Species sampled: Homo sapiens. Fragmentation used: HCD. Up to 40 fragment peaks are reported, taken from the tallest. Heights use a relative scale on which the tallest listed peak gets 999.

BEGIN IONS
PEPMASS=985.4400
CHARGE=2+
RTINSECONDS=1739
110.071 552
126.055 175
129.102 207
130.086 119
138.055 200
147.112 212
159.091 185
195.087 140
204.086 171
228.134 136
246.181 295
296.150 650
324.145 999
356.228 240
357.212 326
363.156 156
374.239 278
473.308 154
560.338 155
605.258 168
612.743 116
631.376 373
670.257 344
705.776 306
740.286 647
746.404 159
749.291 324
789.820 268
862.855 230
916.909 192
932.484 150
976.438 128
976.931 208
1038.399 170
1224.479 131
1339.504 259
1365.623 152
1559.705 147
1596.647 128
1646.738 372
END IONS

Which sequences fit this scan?
1) HWSGHC(+57.02)C(+57.02)LWDASVQVK	0.99

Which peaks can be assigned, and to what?
110.071 = H immonium, 129.102 = y1-H2O, 130.086 = y1-NH3, 147.112 = y1, 159.091 = W immonium, 195.087 = internal GH, 228.134 = internal VQ, 246.181 = y2, 296.150 = a2, 324.145 = b2, 356.228 = y3-H2O, 357.212 = y3-NH3, 374.239 = y3, 473.308 = y4, 560.338 = y5, 605.258 = b5, 612.743 = b9++, 631.376 = y6, 670.257 = b10++, 705.776 = b11++, 740.286 = b12-H2O++, 746.404 = y7, 749.291 = b12++, 789.820 = b13-H2O++, 862.855 = b14++, 916.909 = y15++, 932.484 = y8, 976.438 = parent-H2O++, 976.931 = parent-NH3++, 1038.399 = b8, 1224.479 = b9, 1339.504 = b10, 1365.623 = y11, 1559.705 = y13, 1596.647 = b13, 1646.738 = y14